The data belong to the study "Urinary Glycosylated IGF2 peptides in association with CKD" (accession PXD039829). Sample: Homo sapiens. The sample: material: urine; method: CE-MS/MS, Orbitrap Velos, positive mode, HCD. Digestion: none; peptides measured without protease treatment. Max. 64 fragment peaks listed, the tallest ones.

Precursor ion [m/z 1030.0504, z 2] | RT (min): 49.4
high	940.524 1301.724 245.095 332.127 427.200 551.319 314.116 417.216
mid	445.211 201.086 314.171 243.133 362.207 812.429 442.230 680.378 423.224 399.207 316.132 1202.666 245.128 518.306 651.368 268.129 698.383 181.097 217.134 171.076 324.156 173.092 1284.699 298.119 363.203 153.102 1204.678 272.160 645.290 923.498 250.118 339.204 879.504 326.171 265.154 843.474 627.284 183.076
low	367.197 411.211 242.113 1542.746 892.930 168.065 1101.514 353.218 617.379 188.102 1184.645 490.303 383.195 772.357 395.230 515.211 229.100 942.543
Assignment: EAIPM(+15.99)SIPPEVKFNKPFV
Estimated confidence: 0.99
PTMs: oxidation on M5
Mass error: +0.1 ppm
Explained intensity: 44%
From protein: Alpha-1-antitrypsin (SERPINA1, P01009)
Stretches of unproven order: E1-A2, P4-S6, P9-V11, K12-N14, F17-V18
Marked peaks: 1301.724 -> y11, 332.127 -> internal-PM(+15.99)S, 551.319 -> internal-PPEVK, 314.116 -> internal-PM(+15.99)S-H2O, 445.211 -> internal-IPM(+15.99)S, 201.086 -> b2, 314.171 -> b3, 362.207 -> y3, 423.224 -> internal-PPEV, 518.306 -> internal-KFNK, 651.368 -> y11^2, 698.383 -> internal-PPEVKF, 324.156 -> internal-PPE, 173.092 -> a2, 1284.699 -> y11-NH3, 1204.678 -> y10, 645.290 -> b6, 879.504 -> y7, 326.171 -> internal-PEV, 265.154 -> y2, 627.284 -> b6-H2O, 183.076 -> b2-H2O, 490.303 -> y4, 395.230 -> internal-SIPP